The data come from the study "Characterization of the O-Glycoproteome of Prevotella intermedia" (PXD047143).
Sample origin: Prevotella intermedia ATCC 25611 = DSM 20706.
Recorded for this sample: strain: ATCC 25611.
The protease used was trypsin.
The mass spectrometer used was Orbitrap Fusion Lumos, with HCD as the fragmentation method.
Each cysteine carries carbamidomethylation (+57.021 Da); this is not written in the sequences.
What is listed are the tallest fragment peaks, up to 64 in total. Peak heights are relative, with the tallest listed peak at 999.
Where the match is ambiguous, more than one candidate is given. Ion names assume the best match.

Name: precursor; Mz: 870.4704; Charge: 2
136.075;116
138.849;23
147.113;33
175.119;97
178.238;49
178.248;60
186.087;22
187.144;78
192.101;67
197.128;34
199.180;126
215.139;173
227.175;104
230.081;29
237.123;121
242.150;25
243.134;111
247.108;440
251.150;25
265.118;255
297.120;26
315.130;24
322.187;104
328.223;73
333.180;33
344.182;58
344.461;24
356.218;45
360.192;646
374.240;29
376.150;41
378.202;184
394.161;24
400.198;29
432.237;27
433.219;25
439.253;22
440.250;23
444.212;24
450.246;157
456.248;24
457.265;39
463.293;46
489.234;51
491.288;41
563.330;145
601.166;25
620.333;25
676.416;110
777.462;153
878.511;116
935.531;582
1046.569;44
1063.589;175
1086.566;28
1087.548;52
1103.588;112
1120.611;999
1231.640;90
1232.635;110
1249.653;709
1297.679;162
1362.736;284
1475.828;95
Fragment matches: y10+ (1120.611) | y11+ (1249.653) | b3-H2O+ (360.192) | y8+ (935.531) | b2-H2O+ (247.108) | y12+ (1362.736) | b2+ (265.118) | b3+ (378.202) | y9+ (1063.589) | int(TL) (215.139) | y3+ (450.246) | y6+ (777.462) | y4+ (563.330) | int(LL-CO) (199.180) | a2+ (237.123) | Y immonium (136.075) | y7+ (878.511) | y10-NH3+ (1103.588) | int(LE) (243.134) | y5+ (676.416) | y11-NH3+ (1232.635) | int(LL) (227.175) | y2+ (322.187) | y1+ (175.119) | y13+ (1475.828) | y11-H2O+ (1231.640) | int(TL-CO) (187.144) | int(TLL) (328.223) | a4+ (463.293) | int(LLE) (356.218) | y9-NH3+ (1046.569) | b4+ (491.288) | int(TLLE) (457.265) | int(TL-H2O) (197.128) | y3-H2O+ (432.237) | int(EGQ-H2O) (297.120) | int(LQ) (242.150) | y3-NH3+ (433.219) | b5+ (620.333) | int(EGQ) (315.130) | int(GQ) (186.087)
Candidates, best first:
- YTLLEGQGTTLLQFR, confident, 99%
Mods: none | Formula: C79H126N20O24 | Mass error: +0.5 ppm | Matched intensity: 88% | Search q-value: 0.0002 | Measured neutral mass: 1738.926 Da | Order not shown by the fragments: Y1-T2